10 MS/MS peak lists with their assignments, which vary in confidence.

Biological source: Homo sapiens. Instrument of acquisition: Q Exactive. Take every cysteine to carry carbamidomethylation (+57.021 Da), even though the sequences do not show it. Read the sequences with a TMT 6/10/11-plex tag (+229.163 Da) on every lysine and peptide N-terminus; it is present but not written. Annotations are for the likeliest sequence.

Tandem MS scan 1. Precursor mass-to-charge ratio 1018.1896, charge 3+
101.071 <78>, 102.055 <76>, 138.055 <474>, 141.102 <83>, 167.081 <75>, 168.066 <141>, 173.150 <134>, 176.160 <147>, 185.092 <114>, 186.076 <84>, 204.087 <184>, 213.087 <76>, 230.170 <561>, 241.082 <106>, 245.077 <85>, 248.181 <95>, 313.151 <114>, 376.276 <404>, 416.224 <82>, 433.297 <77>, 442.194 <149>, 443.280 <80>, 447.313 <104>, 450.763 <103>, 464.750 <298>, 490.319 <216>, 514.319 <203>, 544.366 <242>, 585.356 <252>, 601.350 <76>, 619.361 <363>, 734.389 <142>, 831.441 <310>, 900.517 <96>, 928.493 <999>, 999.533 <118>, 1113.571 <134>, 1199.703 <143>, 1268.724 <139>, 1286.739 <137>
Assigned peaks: none
Peptide: not identified

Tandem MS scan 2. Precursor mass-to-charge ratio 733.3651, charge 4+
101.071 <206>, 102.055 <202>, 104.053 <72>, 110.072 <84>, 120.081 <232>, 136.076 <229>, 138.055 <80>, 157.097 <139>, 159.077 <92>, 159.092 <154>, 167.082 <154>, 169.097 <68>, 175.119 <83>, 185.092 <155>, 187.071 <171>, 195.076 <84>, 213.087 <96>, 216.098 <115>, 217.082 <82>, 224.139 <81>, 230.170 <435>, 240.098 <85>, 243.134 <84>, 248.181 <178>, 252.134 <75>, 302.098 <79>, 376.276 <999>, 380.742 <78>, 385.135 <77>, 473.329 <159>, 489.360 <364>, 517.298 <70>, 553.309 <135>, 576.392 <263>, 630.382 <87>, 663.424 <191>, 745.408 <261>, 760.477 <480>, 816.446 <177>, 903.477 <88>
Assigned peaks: none
Peptide: no reliable match

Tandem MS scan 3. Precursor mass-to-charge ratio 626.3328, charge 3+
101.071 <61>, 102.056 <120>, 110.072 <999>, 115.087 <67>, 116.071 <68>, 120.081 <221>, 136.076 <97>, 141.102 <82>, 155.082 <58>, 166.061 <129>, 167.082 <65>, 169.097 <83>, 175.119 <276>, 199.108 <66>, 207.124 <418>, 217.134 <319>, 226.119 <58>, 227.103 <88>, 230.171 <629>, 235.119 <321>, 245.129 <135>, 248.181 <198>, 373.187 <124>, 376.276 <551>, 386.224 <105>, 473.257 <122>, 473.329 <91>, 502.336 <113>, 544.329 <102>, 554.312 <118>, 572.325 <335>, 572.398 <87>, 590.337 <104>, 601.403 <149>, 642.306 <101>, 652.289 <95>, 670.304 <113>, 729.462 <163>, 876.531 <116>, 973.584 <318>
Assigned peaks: Q immonium 101.071 | H immonium 110.072 | F immonium 120.081 | y1 175.119 | internal PH-CO 207.124 | internal PF-CO 217.134 | tag ion 230.171 | internal PH 235.119 | internal PF 245.129 | internal PFQ 373.187 | b2-H3PO4 386.224 | b3-H3PO4 473.257 | y4 502.336 | b4-H3PO4 572.325 | y5 601.403 | a4 642.306 | b4-H2O 652.289 | b4 670.304 | y6 729.462 | y7 876.531 | y8 973.584
Peptide: SS[Phospho]SVPHPFQVTLLR
ID confidence: 60%
Alternative assignments: S[Phospho]SSVPHPFQVTLLR 30%; SSS[Phospho]VPHPFQVTLLR 10%
Protein: Rho guanine nucleotide exchange factor 16 (ARHGEF16, Q5VV41)

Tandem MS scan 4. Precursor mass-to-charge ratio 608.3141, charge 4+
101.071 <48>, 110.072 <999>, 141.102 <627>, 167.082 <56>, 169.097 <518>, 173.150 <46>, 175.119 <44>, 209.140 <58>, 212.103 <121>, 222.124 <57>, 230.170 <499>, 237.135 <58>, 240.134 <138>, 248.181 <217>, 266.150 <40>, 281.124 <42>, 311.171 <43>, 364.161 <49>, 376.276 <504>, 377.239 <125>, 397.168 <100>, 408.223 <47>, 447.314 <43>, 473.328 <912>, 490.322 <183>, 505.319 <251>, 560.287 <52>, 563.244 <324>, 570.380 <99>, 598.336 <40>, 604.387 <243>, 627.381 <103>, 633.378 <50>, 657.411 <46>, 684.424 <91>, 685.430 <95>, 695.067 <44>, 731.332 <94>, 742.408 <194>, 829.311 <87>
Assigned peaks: none
Peptide: not identified

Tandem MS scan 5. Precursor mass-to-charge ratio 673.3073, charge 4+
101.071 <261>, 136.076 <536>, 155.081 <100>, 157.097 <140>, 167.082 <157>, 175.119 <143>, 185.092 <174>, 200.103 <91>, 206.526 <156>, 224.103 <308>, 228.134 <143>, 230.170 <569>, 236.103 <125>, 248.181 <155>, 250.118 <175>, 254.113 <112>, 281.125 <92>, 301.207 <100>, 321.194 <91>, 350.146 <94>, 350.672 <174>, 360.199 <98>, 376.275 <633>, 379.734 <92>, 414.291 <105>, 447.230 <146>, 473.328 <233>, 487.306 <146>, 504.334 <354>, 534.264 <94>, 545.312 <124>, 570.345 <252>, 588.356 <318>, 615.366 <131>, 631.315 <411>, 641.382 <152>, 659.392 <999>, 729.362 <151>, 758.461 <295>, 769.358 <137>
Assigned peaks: none
Peptide: unidentified

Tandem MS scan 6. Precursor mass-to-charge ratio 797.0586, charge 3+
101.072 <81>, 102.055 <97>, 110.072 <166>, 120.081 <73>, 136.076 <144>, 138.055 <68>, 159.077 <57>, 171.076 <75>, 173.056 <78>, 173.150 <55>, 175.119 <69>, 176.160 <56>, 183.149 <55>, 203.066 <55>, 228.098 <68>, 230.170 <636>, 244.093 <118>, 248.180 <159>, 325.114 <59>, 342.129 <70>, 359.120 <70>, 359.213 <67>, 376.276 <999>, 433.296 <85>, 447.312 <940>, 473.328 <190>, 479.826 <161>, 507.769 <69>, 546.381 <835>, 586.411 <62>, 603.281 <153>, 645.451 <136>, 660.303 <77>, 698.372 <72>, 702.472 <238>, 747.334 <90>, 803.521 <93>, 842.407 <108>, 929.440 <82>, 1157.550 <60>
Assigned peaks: none
Peptide: unassigned

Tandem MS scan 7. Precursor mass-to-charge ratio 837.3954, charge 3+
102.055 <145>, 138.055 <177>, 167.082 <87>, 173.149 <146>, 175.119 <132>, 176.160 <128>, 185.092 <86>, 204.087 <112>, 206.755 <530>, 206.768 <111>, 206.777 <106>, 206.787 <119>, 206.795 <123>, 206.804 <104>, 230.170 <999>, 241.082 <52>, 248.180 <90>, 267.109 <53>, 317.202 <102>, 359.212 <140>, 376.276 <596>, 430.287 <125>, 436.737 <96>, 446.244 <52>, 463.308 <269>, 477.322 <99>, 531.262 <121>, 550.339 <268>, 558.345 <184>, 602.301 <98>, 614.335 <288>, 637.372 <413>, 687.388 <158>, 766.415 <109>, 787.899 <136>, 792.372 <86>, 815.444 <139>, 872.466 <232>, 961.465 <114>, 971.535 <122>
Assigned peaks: none
Peptide: unknown

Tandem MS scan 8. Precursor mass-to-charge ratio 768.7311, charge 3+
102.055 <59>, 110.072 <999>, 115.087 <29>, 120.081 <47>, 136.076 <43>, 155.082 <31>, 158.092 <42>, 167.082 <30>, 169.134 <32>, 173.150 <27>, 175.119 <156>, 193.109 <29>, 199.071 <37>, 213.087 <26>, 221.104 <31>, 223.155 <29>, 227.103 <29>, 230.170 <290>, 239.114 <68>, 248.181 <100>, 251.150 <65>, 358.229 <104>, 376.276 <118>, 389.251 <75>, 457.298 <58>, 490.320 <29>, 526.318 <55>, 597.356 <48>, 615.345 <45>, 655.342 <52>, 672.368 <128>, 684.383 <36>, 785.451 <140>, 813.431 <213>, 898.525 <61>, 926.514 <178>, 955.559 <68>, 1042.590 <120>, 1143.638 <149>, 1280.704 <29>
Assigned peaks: E immonium 102.055 | H immonium 110.072 | internal GP 155.082 | y1-NH3 158.092 | y1 175.119 | internal HT-H2O 221.104 | internal LH-CO 223.155 | internal PE 227.103 | tag ion 230.170 | internal HT 239.114 | internal LH 251.150 | b1 358.229 | y3 389.251 | b2 457.298 | b3-H3PO4 526.318 | b4-H3PO4 597.356 | y5 615.345 | y6-NH3 655.342 | y6 672.368 | b5-H3PO4 684.383 | y7 785.451 | b6-H3PO4 813.431 | b7-H3PO4 926.514 | y9 955.559 | y10 1042.590 | y11 1143.638 | y12 1280.704
Peptide: QVS[Phospho]ASELHTSGILGPETLR
ID confidence: 95%
Alternative assignments: none
PTMs: phosphorylation on S3
Chemical formula: C93[13C]4H164N26[15N]O35P
Error: -0.5 ppm
Protein: Epiplakin (EPPK1, P58107)

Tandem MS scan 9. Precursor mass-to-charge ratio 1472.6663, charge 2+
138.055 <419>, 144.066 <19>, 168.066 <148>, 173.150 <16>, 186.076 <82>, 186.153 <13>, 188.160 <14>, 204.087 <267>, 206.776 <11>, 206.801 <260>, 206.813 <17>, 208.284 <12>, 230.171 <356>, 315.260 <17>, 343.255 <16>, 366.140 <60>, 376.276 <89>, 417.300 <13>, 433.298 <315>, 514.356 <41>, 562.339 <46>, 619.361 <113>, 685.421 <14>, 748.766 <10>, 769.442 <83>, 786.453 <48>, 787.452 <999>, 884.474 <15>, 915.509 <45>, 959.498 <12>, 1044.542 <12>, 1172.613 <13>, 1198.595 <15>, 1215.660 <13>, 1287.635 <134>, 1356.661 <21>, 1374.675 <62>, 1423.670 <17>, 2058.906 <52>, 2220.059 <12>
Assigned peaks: none
Peptide: not identified

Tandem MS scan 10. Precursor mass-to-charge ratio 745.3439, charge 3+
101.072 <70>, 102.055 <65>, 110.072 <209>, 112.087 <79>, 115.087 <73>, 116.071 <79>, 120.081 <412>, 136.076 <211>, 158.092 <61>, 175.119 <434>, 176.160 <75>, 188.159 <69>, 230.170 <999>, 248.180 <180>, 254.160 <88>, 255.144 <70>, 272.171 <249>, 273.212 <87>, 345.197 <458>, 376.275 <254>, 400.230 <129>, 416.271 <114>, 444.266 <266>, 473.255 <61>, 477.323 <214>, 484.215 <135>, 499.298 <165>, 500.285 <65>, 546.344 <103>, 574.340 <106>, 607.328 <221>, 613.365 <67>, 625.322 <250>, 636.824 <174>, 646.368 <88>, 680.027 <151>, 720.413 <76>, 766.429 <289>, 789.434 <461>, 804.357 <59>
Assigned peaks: R-NH3 immonium 112.087 | Y immonium 136.076 | tag ion 230.170 | internal PR 254.160 | b1 345.197 | y1 376.275 | a2 416.271 | b2 444.266 | y2 477.323 | internal PRDD 484.215 | y3-H3PO4 546.344 | b3 607.328 | y9-H3PO4 2+ 625.322 | b9-H3PO4 2+ 636.824 | b4 720.413 | y5-H3PO4 766.429 | b5-H3PO4 789.434
Peptide: DVYLS[Phospho]PRDDGYS[Phospho]TK
ID confidence: 98%
Alternative assignments: none
PTMs: phosphorylation on S5 and phosphorylation on S12
Chemical formula: C86[13C]8H148N20[15N]2O36P2
Error: -0.5 ppm